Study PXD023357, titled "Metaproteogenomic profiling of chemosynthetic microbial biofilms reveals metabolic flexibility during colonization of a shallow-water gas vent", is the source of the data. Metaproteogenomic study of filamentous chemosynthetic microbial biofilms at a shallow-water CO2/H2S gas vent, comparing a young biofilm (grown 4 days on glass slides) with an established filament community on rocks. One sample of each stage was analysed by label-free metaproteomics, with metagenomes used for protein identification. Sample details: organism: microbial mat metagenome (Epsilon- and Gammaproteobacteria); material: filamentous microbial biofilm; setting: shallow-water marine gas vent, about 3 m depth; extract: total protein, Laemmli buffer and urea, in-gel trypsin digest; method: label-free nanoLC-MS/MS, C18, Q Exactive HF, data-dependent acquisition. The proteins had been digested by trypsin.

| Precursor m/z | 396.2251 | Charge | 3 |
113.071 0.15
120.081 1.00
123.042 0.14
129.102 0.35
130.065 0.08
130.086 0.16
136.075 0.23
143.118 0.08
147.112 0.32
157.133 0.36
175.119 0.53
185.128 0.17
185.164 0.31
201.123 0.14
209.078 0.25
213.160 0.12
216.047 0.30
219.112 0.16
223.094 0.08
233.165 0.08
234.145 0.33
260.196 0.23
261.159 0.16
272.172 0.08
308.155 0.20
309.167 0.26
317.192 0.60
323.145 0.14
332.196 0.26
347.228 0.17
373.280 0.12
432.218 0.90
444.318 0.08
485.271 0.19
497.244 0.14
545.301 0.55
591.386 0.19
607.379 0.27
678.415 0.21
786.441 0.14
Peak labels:
175.119  y1 +R
317.192  y3 +AA
432.218  y4 +D
545.301  y5 +L
786.441  y8 +AGI
213.160  b2 +VL
185.164  a2
What it could be:
- VLGMAGILDAAR [secure, 99%]
Precursor mass error: -0.4 ppm | Bonds covered: 6 of 11 | Residues the ladder does not order: V1-L2, G3-M4, A5-I7